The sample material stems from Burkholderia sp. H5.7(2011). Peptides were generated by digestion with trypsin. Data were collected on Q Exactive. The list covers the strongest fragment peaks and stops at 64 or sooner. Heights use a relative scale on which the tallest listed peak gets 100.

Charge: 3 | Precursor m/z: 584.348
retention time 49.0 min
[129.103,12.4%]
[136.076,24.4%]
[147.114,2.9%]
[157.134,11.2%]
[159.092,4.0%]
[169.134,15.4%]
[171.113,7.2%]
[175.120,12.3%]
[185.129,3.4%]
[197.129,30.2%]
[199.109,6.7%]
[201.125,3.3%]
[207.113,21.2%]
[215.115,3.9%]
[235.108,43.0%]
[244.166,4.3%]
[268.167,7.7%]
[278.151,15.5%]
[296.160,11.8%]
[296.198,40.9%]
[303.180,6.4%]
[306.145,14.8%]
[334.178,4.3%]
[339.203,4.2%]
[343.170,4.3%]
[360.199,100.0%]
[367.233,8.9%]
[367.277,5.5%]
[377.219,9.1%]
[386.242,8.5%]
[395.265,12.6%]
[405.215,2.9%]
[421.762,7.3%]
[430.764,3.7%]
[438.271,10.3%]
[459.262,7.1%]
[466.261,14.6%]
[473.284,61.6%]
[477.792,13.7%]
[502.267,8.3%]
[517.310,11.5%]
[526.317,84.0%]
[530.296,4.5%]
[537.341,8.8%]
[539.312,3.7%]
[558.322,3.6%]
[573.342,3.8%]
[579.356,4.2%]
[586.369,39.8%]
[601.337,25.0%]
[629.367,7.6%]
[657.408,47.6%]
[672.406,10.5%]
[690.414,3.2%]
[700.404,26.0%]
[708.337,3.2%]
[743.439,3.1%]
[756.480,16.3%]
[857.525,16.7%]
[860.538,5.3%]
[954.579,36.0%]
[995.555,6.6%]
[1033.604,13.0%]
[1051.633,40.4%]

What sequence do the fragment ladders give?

For precursor m/z 584.348 and charge 3+: neutral mass 1750.022 Da.

Series: y; read from: C-terminus; start: water plus a proton (19.018):
y1 175.120: +156.102 = R
y ion 303.180: +128.060 = a gap that could be Q, or A + G
y ion 360.199: +57.019 = G
y ion 473.284: +113.085 = L/I
y ion 586.369: +113.085 = L/I
y ion 657.408: +71.039 = A
y ion 756.480: +99.072 = V
y ion 857.525: +101.045 = T
y ion 954.579: +97.054 = P
y ion 1051.633: +97.054 = P
Beyond the last y ion, up to the whole peptide (MH+): 699.40 = an open gap

b fragments, read from the N-terminus, starting with one proton (1.007):
b2 235.108: +234.101 = a gap that could be A + Y, or F + S, or H + P
b3 306.145: +71.037 = A
b5 502.267: +196.122 = a gap that could be P + V
b6 601.337: +99.070 = V
b7 700.404: +99.067 = V
b ion 995.555: +295.151 = an open gap

Together the steps give <234.101>A<196.122>VVPPTVALLG<128.060>R, with each open stretch written as its mass. Mass does not tell L from I, so L stands for either.

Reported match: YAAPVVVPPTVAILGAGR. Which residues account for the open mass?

- YA: calculated 234.100, observed 234.101
- PV: calculated 196.121, observed 196.122
- AG: calculated 128.059, observed 128.060
The peptide's calculated mass is 1750.014 Da.

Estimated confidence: 99%
Peak annotations: 136.076 immonium Y; 157.134 internal-AI-CO; 169.134 internal-PV-CO; 171.113 internal-VA; 175.120 y1; 185.129 internal-AI; 197.129 internal-PV; 199.109 internal-PT; 201.125 internal-TV; 207.113 a2; 215.115 y2-NH3; 235.108 b2; 268.167 internal-APV; 278.151 a3; 296.160 internal-PPT; 296.198 internal-PVV; 303.180 y3; 306.145 b3; 339.203 internal-AAPV; 343.170 y4-NH3; 360.199 y4; 367.233 internal-APVV; 395.265 internal-PVVV; 473.284 y5; 477.792 y10(2+); 502.267 b5; 517.310 y11-H2O(2+); 526.317 y11(2+); 573.342 a6; 586.369 y6; 601.337 b6; 657.408 y7; 672.406 a7; 700.404 b7; 756.480 y8; 857.525 y9; 954.579 y10; 995.555 b10; 1033.604 y11-H2O; 1051.633 y11